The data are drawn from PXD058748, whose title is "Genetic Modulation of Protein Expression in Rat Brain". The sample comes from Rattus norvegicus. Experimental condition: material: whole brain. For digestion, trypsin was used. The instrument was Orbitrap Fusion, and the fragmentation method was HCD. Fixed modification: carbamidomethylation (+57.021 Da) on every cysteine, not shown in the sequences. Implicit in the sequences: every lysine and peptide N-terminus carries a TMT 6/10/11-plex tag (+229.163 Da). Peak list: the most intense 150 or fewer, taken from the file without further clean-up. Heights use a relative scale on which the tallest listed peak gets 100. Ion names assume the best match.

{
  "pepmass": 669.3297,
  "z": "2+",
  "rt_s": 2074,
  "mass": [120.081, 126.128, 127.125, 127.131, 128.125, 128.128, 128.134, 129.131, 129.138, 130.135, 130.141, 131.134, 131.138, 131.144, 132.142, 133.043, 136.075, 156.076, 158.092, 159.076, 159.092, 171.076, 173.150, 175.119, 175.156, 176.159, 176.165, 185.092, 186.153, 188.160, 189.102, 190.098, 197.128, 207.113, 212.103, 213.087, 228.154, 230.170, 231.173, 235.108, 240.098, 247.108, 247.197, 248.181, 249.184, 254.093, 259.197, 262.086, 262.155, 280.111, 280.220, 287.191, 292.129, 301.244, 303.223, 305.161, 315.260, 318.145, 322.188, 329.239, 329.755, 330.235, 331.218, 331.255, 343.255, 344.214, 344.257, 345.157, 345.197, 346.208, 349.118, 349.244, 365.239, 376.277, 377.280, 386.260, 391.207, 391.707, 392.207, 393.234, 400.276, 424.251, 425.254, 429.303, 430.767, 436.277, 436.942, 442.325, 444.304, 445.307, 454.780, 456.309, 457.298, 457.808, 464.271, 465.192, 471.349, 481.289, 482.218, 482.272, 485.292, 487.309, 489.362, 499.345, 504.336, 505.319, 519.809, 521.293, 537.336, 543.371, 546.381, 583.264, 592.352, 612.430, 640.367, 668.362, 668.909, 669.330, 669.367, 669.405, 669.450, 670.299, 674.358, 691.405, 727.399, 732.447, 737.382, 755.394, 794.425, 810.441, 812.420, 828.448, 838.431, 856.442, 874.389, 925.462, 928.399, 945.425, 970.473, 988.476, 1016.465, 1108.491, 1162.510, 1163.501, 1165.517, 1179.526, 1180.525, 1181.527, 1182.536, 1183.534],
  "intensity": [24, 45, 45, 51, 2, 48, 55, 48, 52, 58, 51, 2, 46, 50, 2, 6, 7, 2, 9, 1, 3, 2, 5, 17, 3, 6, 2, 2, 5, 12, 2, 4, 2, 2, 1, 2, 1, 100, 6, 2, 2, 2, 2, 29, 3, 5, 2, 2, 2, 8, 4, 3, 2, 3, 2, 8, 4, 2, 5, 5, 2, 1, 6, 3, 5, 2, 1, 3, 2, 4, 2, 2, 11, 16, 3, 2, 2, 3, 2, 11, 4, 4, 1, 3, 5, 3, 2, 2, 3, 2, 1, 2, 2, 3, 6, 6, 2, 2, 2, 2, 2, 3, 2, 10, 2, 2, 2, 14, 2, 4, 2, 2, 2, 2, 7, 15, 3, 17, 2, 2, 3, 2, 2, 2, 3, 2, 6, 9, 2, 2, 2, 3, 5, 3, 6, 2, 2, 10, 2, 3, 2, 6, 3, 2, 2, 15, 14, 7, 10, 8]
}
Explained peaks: 175.119 -> y1 +R; 322.188 -> y2 +F; 482.218 -> y3 +C; 583.264 -> y4 +T; 874.389 -> y7 +GFS; 945.425 -> y8 +A; 393.234 -> b1 +Y; 464.271 -> b2 +A; 521.293 -> b3 +G; 755.394 -> b5 +FS; 856.442 -> b6 +T; 1016.465 -> b7 +C; 158.092 -> y1-NH3; 305.161 -> y2-NH3; 465.192 -> y3-NH3; 928.399 -> y8-NH3; 737.382 -> b5-H2O; 838.431 -> b6-H2O; 365.239 -> a1; 436.277 -> a2; 727.399 -> a5; 828.448 -> a6; 988.476 -> a7; 669.330 -> precursor^2; 292.129 -> GFS internal; 349.118 -> STC internal; 120.081 -> imm(F); 133.043 -> imm(C(cam)); 136.075 -> imm(Y); 230.170 -> tag ion; 126.128 -> reporter ion; 127.125 -> reporter ion; 127.131 -> reporter ion; 128.125 -> reporter ion; 128.128 -> reporter ion; 128.134 -> reporter ion; 129.131 -> reporter ion; 129.138 -> reporter ion; 130.135 -> reporter ion; 130.141 -> reporter ion; 131.134 -> reporter ion; 131.138 -> reporter ion; 131.144 -> reporter ion; 132.142 -> reporter ion+i; 231.173 -> tag ion+i
First choice: YAGFSTCFR (confidence 0.99)
PTMs: only the fixed ones | Formula: C58[13C]4H89N14[15N]O16S | Precursor error: +0.9 ppm | Bonds covered: 7 of 8 | Species: Rattus norvegicus | Neutral mass: 1336.645 Da